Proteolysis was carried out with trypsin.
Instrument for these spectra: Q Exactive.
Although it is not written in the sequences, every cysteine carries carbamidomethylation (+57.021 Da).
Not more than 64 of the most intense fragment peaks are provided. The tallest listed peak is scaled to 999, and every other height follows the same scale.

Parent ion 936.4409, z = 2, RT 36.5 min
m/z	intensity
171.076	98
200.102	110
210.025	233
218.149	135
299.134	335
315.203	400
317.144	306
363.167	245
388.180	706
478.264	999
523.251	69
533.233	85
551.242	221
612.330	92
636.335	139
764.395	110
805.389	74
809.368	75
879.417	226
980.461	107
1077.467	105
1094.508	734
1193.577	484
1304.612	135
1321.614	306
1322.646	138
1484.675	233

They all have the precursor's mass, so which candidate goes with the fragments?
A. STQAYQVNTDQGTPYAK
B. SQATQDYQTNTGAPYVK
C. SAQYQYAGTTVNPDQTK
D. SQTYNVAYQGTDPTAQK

Option: A; peptide: STQAYQVNTDQGTPYAK. Matched b and y ions stand at 13 for A, 2 for B, 0 for C and 1 for D.

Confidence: 99%
Matched peaks:
- 171.076: b2-H2O
- 200.102: int. QA
- 218.149: y2
- 299.134: b3-H2O
- 317.144: b3
- 363.167: int. QAY
- 388.180: b4
- 478.264: y4
- 523.251: a5
- 533.233: b5-H2O
- 551.242: b5
- 636.335: y6
- 764.395: y7
- 879.417: y8
- 980.461: y9
- 1077.467: y10-NH3
- 1094.508: y10
- 1193.577: y11
- 1304.612: y12-NH3
- 1321.614: y12
- 1484.675: y13